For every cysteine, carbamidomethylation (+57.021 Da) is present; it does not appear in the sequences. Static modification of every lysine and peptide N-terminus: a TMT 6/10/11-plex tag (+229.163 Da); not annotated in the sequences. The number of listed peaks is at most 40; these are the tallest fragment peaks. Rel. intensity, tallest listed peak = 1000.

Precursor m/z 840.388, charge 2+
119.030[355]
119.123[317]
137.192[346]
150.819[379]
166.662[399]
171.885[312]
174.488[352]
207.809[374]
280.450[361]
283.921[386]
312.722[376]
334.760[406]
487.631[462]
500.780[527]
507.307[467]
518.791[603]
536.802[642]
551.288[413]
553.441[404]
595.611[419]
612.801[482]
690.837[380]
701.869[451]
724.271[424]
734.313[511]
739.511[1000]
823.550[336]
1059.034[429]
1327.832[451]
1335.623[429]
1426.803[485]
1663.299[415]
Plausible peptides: none found
Precursor neutral mass: 1678.761 Da

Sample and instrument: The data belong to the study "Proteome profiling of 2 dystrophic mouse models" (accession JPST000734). Source organism: Mus musculus. Recorded for this sample: strain: C57BL/6 background; material: tibialis anterior muscle; health: mixed: healthy and Duchenne muscular dystrophy models; multiplexed genotypes: wild type, mdx, mdx52 (3 mice each); fraction: IEF fraction 23. Proteolysis: trypsin. Acquisition: HCD on Q Exactive.